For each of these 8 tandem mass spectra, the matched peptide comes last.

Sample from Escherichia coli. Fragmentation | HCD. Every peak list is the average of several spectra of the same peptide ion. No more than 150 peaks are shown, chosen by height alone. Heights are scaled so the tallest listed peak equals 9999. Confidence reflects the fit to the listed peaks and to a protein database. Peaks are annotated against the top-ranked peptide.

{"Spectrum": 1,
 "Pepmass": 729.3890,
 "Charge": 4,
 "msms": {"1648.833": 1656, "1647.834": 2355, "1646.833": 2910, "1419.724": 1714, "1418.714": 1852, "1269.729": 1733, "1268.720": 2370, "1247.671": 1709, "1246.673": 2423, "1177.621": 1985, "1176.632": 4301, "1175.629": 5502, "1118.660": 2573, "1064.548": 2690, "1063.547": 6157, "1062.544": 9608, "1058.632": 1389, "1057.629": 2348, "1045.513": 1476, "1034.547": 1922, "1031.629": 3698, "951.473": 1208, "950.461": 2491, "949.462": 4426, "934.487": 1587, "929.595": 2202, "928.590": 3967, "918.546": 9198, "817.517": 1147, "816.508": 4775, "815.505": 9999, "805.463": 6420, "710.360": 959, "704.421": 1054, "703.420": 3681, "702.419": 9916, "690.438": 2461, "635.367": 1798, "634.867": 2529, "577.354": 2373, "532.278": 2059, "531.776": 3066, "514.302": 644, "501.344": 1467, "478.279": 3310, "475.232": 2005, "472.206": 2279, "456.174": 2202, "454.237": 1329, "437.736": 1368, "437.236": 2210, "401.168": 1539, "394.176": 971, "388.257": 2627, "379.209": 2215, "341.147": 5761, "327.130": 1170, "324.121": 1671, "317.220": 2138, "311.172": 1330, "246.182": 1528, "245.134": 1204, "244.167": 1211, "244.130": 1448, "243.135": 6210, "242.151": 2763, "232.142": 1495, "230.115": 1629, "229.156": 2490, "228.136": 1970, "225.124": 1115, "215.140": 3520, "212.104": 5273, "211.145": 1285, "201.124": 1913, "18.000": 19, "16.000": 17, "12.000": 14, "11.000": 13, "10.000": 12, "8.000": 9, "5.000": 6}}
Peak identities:
| m/z | ion |
|---|---|
| 201.124 | internal SL |
| 212.104 | internal PN |
| 215.140 | internal EL-CO |
| 225.124 | b2-NH3 |
| 228.136 | internal LN |
| 229.156 | y2-NH3 |
| 242.151 | b2 |
| 243.135 | internal EL |
| 245.134 | internal ML |
| 246.182 | y2 |
| 317.220 | y3 |
| 327.130 | internal DPN |
| 341.147 | internal PNE |
| 388.257 | y4 |
| 401.168 | internal DGID |
| 454.237 | internal PNEL |
| 456.174 | internal DPNE |
| 475.232 | b7^2 |
| 501.344 | y5 |
| 531.776 | b8^2 |
| 532.278 | b8^2+i |
| 634.867 | y12^2 |
| 635.367 | y12^2+i |
| 702.419 | y7 |
| 703.420 | y7+i |
| 704.421 | y7+2i |
| 815.505 | y8 |
| 816.508 | y8+i |
| 817.517 | y8+2i |
| 928.590 | y9 |
| 929.595 | y9+i |
| 934.487 | y25^3 |
| 949.462 | b7 |
| 950.461 | b7+i |
| 951.473 | b7+2i |
| 1034.547 | a8 |
| 1045.513 | b8-NH3 |
| 1057.629 | y10 |
| 1058.632 | y10+i |
| 1062.544 | b8 |
| 1063.547 | b8+i |
| 1064.548 | b8+2i |
| 1175.629 | b9 |
| 1176.632 | b9+i |
| 1177.621 | b9+2i |
| 1246.673 | b10 |
| 1247.671 | b10+i |
| 1268.720 | y12 |
| 1269.729 | y12+i |
| 1418.714 | b12 |
| 1419.724 | b12+i |
| 1646.833 | b14 |
| 1647.834 | b14+i |
| 1648.833 | b14+2i |
Peptide call: LQQYREMLIADGIDPNELLNSLAAVK (prob. 99%)
Modifications: none; Share of listed intensity explained: 76%; From protein: DNA-binding protein H-NS (hns, P0ACF8); Protein positions: 58-83; Taxon: Escherichia coli; Residues the ladder does not order: Q3-M7, D11-G12, I13-D14, P15-N16, N20-S21, V25-K26

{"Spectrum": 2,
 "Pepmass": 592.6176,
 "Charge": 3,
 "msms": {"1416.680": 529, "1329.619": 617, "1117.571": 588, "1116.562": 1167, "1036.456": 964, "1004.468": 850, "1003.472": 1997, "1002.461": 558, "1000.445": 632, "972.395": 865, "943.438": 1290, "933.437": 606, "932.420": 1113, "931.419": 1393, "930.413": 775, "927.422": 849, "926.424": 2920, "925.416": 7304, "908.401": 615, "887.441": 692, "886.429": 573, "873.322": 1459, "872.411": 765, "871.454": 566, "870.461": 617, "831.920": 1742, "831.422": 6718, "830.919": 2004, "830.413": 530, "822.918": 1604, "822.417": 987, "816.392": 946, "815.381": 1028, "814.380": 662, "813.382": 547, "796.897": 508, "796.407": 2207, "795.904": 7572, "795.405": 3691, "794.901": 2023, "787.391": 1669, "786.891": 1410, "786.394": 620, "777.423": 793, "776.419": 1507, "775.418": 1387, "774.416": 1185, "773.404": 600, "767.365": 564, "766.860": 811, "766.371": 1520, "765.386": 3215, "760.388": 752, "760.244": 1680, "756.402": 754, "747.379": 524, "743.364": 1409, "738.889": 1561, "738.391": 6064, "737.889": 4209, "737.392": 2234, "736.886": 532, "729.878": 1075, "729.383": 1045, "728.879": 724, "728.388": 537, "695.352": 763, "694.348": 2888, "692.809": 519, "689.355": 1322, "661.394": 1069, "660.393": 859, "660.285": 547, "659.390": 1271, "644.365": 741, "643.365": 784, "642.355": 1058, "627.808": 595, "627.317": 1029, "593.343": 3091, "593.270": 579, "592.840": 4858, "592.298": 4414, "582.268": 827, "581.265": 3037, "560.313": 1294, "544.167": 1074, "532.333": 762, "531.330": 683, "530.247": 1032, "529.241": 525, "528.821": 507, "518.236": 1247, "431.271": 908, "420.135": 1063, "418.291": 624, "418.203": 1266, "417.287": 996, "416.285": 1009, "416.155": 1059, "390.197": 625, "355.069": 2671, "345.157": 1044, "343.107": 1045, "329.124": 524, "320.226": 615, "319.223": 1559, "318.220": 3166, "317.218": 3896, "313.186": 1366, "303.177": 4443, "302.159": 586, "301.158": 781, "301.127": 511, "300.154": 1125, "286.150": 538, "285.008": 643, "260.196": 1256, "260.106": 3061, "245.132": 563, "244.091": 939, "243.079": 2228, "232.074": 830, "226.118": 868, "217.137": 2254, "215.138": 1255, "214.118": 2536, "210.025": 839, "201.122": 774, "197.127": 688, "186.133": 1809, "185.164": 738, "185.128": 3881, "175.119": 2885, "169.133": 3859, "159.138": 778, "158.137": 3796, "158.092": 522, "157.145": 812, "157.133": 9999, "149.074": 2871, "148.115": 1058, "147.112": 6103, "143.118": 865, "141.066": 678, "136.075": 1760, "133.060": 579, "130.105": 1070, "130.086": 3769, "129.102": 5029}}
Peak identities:
| m/z | ion |
|---|---|
| 129.102 | y1-H2O |
| 130.086 | y1-NH3 |
| 130.105 | y1-H2O+i |
| 136.075 | Y immonium |
| 147.112 | y1 |
| 148.115 | y1+i |
| 201.122 | y2-NH3 |
| 217.137 | a2 |
| 245.132 | b2 |
| 431.271 | y4 |
| 560.313 | y5 |
| 627.317 | y11^2 |
| 627.808 | y11^2+i |
| 660.285 | b5 |
| 689.355 | y6 |
| 692.809 | b12-H2O^2 |
| 743.364 | y7-NH3 |
| 760.388 | y7 |
| 766.371 | y13^2 |
| 766.860 | y13^2+i |
| 767.365 | y13^2+2i |
| 815.381 | b14^2 |
| 872.411 | y8-NH3 |
| 1003.472 | y9 |
| 1004.468 | y9+i |
| 1116.562 | y10 |
| 1117.571 | y10+i |
| 1416.680 | y12 |
Peptide call: LMDYHLNEAEEGRAK (prob. 99%)
Modifications: none; Share of listed intensity explained: 17%; From protein: Lipopolysaccharide assembly protein B (lapB, P0AB58); Protein positions: 321-335; Taxon: Escherichia coli; Residues the ladder does not order: L1-M2, N7-E8, G12-A14

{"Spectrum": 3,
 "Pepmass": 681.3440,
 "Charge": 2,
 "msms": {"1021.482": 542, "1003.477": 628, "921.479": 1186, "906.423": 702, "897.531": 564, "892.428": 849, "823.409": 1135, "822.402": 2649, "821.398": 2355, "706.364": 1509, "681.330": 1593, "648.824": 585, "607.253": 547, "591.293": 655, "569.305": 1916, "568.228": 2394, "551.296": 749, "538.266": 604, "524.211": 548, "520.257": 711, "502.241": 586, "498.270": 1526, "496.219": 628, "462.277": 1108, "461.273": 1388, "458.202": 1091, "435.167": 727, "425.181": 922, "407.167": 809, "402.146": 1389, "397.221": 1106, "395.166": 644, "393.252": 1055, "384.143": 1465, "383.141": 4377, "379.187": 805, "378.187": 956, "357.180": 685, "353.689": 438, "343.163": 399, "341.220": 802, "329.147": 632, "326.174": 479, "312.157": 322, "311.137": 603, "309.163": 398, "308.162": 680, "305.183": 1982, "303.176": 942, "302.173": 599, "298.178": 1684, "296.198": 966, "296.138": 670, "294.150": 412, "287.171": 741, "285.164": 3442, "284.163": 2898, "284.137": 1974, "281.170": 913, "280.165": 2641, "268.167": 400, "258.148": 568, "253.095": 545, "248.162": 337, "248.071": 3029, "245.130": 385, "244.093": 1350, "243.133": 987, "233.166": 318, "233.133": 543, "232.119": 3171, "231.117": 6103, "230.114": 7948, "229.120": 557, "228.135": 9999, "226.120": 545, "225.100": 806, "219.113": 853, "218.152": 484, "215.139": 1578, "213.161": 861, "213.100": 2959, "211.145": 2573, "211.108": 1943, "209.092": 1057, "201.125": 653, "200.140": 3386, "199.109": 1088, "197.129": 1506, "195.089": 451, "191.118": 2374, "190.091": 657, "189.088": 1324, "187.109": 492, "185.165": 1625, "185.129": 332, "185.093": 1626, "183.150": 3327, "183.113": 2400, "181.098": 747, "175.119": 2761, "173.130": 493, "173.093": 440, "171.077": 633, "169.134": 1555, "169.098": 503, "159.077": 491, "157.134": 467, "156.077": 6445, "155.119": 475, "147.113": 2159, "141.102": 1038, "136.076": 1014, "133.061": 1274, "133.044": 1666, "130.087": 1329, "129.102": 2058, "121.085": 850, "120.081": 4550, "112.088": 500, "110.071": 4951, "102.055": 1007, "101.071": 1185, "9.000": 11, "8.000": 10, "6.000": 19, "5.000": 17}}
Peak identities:
| m/z | ion |
|---|---|
| 102.055 | E immonium |
| 110.071 | H immonium |
| 156.077 | y1 |
| 195.089 | y2-H2O |
| 200.140 | a2 |
| 211.108 | b2-NH3 |
| 213.100 | y2 |
| 228.135 | b2 |
| 284.137 | y3 |
| 341.220 | b3 |
| 353.689 | y7^2 |
| 357.180 | internal NIE |
| 395.166 | internal AN[Deamidated]HA |
| 397.221 | y4 |
| 425.181 | internal N[Deamidated]HAT |
| 498.270 | y5 |
| 502.241 | y10-H2O^2 |
| 551.296 | y6-H2O |
| 569.305 | y6 |
| 706.364 | y7 |
| 821.398 | y8 |
| 892.428 | y9 |
| 1003.477 | y10-H2O |
| 1021.482 | y10 |
Peptide call: LNIEAN[Deamidated]HATLAGH (prob. 99%)
Modifications: deamidation on N6; Share of listed intensity explained: 27%; From protein: Xylose isomerase (xylA, P00944); Protein positions: 265-277; Taxon: Escherichia coli; Residues the ladder does not order: L1-N2

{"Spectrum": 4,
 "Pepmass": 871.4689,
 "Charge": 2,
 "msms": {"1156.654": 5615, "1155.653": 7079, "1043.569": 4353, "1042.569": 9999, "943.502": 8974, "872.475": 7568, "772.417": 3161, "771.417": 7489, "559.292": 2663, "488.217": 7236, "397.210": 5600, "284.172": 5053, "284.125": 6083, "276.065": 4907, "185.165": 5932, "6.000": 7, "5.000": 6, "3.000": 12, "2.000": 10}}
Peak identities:
| m/z | ion |
|---|---|
| 185.165 | a2 |
| 276.065 | internal DC[Carbamidomethyl] |
| 284.172 | y2 |
| 488.217 | b4 |
| 771.417 | y6 |
| 772.417 | y6+i |
| 943.502 | y8 |
| 1042.569 | y9 |
| 1043.569 | y9+i |
| 1155.653 | y10 |
| 1156.654 | y10+i |
Peptide call: LVDC[Carbamidomethyl]VIVATPNYLHK (prob. 90%)
Modifications: carbamidomethylation on C4; Share of listed intensity explained: 76%; From protein: 2,7-anhydro-N-acetylneuraminate hydratase (nanY, P39353); Protein positions: 60-74; Taxon: Escherichia coli; Residues the ladder does not order: L1-C4, A8-T9, P10-L13, H14-K15

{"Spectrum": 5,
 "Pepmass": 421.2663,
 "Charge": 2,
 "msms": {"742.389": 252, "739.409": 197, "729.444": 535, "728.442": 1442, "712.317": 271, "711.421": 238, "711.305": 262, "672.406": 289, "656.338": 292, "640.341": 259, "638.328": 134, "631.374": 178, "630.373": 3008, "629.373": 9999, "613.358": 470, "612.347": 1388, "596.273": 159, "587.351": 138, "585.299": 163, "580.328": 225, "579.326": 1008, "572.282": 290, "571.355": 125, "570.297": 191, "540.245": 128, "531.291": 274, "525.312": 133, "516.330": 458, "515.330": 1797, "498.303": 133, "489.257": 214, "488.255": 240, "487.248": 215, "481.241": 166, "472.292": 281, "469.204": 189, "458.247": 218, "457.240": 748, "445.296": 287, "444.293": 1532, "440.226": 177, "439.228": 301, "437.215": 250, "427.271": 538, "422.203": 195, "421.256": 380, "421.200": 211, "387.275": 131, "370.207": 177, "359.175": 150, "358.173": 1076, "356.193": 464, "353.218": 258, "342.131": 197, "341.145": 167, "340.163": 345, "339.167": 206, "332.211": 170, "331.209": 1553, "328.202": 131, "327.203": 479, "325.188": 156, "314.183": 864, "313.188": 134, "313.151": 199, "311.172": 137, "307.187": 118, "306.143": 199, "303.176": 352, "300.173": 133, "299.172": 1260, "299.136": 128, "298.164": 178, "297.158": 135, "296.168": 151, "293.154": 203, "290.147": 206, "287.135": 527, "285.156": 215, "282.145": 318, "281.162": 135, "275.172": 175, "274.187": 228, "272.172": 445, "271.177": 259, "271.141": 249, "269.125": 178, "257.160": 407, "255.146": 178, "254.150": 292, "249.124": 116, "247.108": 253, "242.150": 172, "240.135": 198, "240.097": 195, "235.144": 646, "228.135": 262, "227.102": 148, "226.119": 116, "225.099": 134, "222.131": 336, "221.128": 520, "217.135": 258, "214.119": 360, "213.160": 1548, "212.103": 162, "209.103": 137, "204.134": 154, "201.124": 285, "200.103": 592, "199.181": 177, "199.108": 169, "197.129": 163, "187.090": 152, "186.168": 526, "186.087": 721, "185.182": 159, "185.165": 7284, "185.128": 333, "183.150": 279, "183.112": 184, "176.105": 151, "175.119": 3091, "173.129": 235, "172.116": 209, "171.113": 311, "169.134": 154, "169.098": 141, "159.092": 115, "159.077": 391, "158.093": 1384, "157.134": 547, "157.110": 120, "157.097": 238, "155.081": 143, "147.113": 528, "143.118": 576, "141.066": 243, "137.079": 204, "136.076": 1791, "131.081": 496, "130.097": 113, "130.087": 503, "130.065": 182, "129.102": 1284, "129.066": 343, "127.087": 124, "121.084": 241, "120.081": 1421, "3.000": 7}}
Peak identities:
| m/z | ion |
|---|---|
| 129.102 | internal GV-CO |
| 143.118 | internal LG-CO |
| 157.097 | internal GV |
| 157.110 | y1-H2O |
| 157.134 | internal AL-CO |
| 158.093 | y1-NH3 |
| 171.113 | internal LG |
| 175.119 | y1 |
| 185.128 | internal AL |
| 185.165 | a2 |
| 186.087 | internal NA |
| 186.168 | a2+i |
| 187.090 | internal NA+i |
| 213.160 | b2 |
| 214.119 | internal VN |
| 242.150 | internal ALG |
| 257.160 | y2-NH3 |
| 274.187 | y2 |
| 285.156 | internal VNA |
| 299.172 | internal NAL |
| 300.173 | internal NAL+i |
| 314.183 | y3-NH3 |
| 327.203 | b3 |
| 328.202 | b3+i |
| 331.209 | y3 |
| 332.211 | y3+i |
| 356.193 | internal NALG |
| 427.271 | y4-NH3 |
| 444.293 | y4 |
| 445.296 | y4+i |
| 498.303 | y5-NH3 |
| 515.330 | y5 |
| 516.330 | y5+i |
| 612.347 | y6-NH3 |
| 613.358 | y6-NH3+i |
| 629.373 | y6 |
| 630.373 | y6+i |
| 631.374 | y6+2i |
| 711.421 | y7-NH3 |
| 728.442 | y7 |
| 729.444 | y7+i |
Peptide call: LVNALGVR (prob. 99%)
Modifications: none; Share of listed intensity explained: 61%; From protein: RNase E specificity factor CsrD (csrD, P13518); Protein positions: 535-542; Taxon: Escherichia coli; Residues the ladder does not order: none

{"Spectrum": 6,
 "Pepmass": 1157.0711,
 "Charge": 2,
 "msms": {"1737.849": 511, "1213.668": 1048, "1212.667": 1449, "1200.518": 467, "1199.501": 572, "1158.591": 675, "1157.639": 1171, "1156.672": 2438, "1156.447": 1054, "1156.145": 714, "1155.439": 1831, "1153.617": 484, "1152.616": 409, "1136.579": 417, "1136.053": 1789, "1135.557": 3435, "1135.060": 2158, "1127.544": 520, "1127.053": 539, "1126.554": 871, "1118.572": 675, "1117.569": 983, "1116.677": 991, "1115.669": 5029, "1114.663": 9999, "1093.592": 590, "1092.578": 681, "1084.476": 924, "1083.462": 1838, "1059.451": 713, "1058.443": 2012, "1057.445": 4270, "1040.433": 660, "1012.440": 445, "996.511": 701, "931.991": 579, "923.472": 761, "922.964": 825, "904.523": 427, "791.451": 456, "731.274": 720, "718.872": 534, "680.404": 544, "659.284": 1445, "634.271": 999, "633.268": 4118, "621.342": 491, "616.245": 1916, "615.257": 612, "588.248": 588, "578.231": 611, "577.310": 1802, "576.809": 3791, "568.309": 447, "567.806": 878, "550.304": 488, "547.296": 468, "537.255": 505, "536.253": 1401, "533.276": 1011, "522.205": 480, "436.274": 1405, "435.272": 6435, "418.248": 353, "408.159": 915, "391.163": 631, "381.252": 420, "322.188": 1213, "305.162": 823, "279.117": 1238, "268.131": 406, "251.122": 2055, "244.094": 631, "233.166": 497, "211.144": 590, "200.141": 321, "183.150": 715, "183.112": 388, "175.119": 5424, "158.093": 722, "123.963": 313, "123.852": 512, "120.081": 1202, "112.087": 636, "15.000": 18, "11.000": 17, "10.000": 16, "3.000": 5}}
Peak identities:
| m/z | ion |
|---|---|
| 112.087 | R-NH3 immonium |
| 120.081 | F immonium |
| 158.093 | y1-NH3 |
| 175.119 | y1 |
| 183.150 | internal PI-CO |
| 211.144 | internal PI |
| 244.094 | internal EN |
| 251.122 | a2 |
| 279.117 | b2 |
| 305.162 | y2-NH3 |
| 322.188 | y2 |
| 381.252 | internal PILG |
| 391.163 | internal FEN |
| 408.159 | b3 |
| 418.248 | y3-NH3 |
| 435.272 | y3 |
| 436.274 | y3+i |
| 522.205 | b4 |
| 533.276 | y4-NH3 |
| 550.304 | y4 |
| 621.342 | y5 |
| 791.451 | y7 |
| 904.523 | y8 |
| 1114.663 | y10 |
| 1115.669 | y10+i |
| 1116.677 | y10+2i |
| 1199.501 | b11 |
| 1200.518 | b11+i |
Peptide call: MFENITAAPADPILGLADLFR with a potassium ion in place of a proton (+37.956 Da) (unlocalised) (prob. 99%)
From protein: Aspartate aminotransferase (aspC, P00509); Protein positions: 1-21; Taxon: Escherichia coli

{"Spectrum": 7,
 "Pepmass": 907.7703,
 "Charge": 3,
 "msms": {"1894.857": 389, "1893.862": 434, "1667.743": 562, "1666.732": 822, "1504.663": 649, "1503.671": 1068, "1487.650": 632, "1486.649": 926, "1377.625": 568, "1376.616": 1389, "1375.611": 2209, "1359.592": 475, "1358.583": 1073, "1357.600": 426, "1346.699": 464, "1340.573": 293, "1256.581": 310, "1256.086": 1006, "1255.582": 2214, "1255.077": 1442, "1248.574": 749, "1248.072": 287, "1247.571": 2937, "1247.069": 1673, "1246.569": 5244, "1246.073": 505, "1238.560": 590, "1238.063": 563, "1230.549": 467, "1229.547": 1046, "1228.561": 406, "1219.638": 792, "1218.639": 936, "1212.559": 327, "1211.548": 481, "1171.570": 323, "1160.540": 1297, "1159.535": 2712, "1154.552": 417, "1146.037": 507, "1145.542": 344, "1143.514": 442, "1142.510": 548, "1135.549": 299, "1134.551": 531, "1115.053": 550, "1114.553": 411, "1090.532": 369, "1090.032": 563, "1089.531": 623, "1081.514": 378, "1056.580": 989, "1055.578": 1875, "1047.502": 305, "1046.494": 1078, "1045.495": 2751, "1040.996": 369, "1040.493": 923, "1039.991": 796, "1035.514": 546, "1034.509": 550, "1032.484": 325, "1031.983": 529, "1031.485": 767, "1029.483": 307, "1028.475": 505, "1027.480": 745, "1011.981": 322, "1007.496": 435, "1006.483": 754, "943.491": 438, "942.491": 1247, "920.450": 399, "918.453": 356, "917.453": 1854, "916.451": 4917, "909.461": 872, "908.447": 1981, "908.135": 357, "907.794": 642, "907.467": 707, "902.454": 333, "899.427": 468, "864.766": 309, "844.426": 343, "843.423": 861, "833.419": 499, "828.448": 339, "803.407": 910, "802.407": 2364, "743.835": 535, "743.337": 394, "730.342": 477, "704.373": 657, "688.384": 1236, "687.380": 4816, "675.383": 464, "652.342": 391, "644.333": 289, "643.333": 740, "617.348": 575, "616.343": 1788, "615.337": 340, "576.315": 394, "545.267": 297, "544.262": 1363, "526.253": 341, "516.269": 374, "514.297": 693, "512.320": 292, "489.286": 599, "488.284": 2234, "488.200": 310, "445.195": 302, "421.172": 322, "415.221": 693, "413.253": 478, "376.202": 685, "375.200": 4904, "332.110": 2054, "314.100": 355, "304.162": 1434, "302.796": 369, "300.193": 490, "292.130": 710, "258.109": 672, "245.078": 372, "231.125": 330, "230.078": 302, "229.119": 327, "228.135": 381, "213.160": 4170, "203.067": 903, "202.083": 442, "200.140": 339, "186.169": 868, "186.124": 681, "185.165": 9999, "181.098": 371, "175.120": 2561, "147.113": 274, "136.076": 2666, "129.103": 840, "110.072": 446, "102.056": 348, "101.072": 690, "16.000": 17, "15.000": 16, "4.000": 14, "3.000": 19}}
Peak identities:
| m/z | ion |
|---|---|
| 101.072 | Q immonium |
| 102.056 | E immonium |
| 136.076 | Y immonium |
| 175.120 | y1 |
| 185.165 | a2 |
| 186.124 | internal GK |
| 186.169 | a2+i |
| 200.140 | internal NL-CO |
| 202.083 | internal SN |
| 203.067 | internal SD |
| 213.160 | b2 |
| 228.135 | internal NL |
| 229.119 | internal EV |
| 230.078 | internal ND |
| 245.078 | internal DE |
| 258.109 | internal QE |
| 292.130 | internal YQ |
| 300.193 | b3 |
| 304.162 | y2 |
| 314.100 | internal SDE-H2O |
| 332.110 | internal SDE |
| 375.200 | y3 |
| 376.202 | y3+i |
| 413.253 | internal GKNL |
| 415.221 | b4 |
| 421.172 | internal YQE |
| 488.284 | y4 |
| 489.286 | y4+i |
| 516.269 | a5 |
| 526.253 | b5-H2O |
| 544.262 | b5 |
| 545.267 | b5+i |
| 615.337 | a6 |
| 616.343 | y5 |
| 617.348 | y5+i |
| 643.333 | b6 |
| 644.333 | b6+i |
| 687.380 | y6 |
| 688.384 | y6+i |
| 743.337 | y13-H2O^2 |
| 743.835 | y13-H2O^2+i |
| 802.407 | y7 |
| 803.407 | y7+i |
| 828.448 | b8 |
| 899.427 | y8-NH3 |
| 916.451 | y8 |
| 917.453 | y8+i |
| 918.453 | y8+2i |
| 942.491 | b9 |
| 943.491 | b9+i |
| 1027.480 | y9-H2O |
| 1028.475 | y9-H2O+i |
| 1029.483 | y9-H2O+2i |
| 1031.485 | y18-NH3^2 |
| 1031.983 | y18-NH3^2+i |
| 1032.484 | y18-NH3^2+2i |
| 1039.991 | y18^2 |
| 1040.493 | y18^2+i |
| 1040.996 | y18^2+2i |
| 1045.495 | y9 |
| 1046.494 | y9+i |
| 1047.502 | y9+2i |
| 1055.578 | b10 |
| 1056.580 | b10+i |
| 1089.531 | y19^2 |
| 1090.032 | y19^2+i |
| 1090.532 | y19^2+2i |
| 1142.510 | y10-NH3 |
| 1143.514 | y10-NH3+i |
| 1145.542 | y20-NH3^2 |
| 1146.037 | y20-NH3^2+i |
| 1159.535 | y10 |
| 1160.540 | y10+i |
| 1218.639 | b11 |
| 1219.638 | b11+i |
| 1228.561 | y11-H2O |
| 1229.547 | y11-NH3 |
| 1230.549 | y11-NH3+i |
| 1246.073 | y22-H2O^2 |
| 1246.569 | y11 |
| 1247.571 | y11+i |
| 1248.574 | y11+2i |
| 1255.077 | y22^2 |
| 1255.582 | y22^2+i |
| 1256.086 | y22^2+2i |
| 1256.581 | y22^2+3i |
| 1346.699 | b12 |
| 1357.600 | y12-H2O |
| 1358.583 | y12-NH3 |
| 1359.592 | y12-NH3+i |
| 1375.611 | y12 |
| 1376.616 | y12+i |
| 1377.625 | y12+2i |
| 1486.649 | y13-NH3 |
| 1487.650 | y13-NH3+i |
| 1503.671 | y13 |
| 1504.663 | y13+i |
| 1666.732 | y14 |
| 1667.743 | y14+i |
| 1893.862 | y16 |
| 1894.857 | y16+i |
Peptide call: LVSDEVGKNLYQESNENDAQIAER (prob. 99%)
Modifications: none; Share of listed intensity explained: 83%; Residues the ladder does not order: L1-V2, G7-K8

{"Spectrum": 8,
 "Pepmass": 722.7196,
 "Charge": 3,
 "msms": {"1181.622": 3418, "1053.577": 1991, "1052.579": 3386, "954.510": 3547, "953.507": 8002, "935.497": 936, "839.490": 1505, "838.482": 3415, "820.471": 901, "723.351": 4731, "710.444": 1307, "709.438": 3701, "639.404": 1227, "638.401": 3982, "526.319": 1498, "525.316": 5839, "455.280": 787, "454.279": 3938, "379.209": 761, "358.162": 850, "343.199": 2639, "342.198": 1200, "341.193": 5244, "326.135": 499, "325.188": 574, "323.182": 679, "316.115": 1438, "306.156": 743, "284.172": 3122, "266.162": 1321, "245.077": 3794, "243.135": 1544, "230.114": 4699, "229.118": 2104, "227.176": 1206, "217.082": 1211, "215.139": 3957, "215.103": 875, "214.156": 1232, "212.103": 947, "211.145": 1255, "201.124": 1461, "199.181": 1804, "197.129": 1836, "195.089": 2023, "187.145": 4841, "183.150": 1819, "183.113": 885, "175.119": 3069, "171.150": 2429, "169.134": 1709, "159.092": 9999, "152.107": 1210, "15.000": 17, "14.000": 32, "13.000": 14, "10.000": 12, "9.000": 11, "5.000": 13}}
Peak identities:
| m/z | ion |
|---|---|
| 159.092 | W immonium |
| 187.145 | a2 |
| 195.089 | internal GH |
| 197.129 | b2-H2O |
| 199.181 | internal LL-CO |
| 201.124 | internal EV-CO |
| 212.103 | internal TQ-H2O |
| 215.103 | internal VD |
| 215.139 | b2 |
| 217.082 | internal DE-CO |
| 227.176 | internal LL |
| 229.118 | internal EV |
| 230.114 | internal TQ |
| 243.135 | internal LE |
| 245.077 | internal DE |
| 266.162 | y2-H2O |
| 284.172 | y2 |
| 316.115 | internal DEA |
| 323.182 | y3-H2O |
| 325.188 | internal TQL-H2O |
| 341.193 | y3 |
| 342.198 | y3+i |
| 343.199 | internal TQL |
| 358.162 | internal EEV |
| 379.209 | internal ALGH |
| 454.279 | y4 |
| 455.280 | y4+i |
| 525.316 | y5 |
| 526.319 | y5+i |
| 638.401 | y6 |
| 639.404 | y6+i |
| 709.438 | y7 |
| 710.444 | y7+i |
| 820.471 | y8-H2O |
| 838.482 | y8 |
| 839.490 | y8+i |
| 935.497 | y9-H2O |
| 953.507 | y9 |
| 954.510 | y9+i |
| 1052.579 | y10 |
| 1053.577 | y10+i |
| 1181.622 | y11 |
Peptide call: LTWTQLLEEVDEALALGHK (prob. 99%)
Modifications: none; Share of listed intensity explained: 85%; Residues the ladder does not order: L1-T2, W3-E8, H18-K19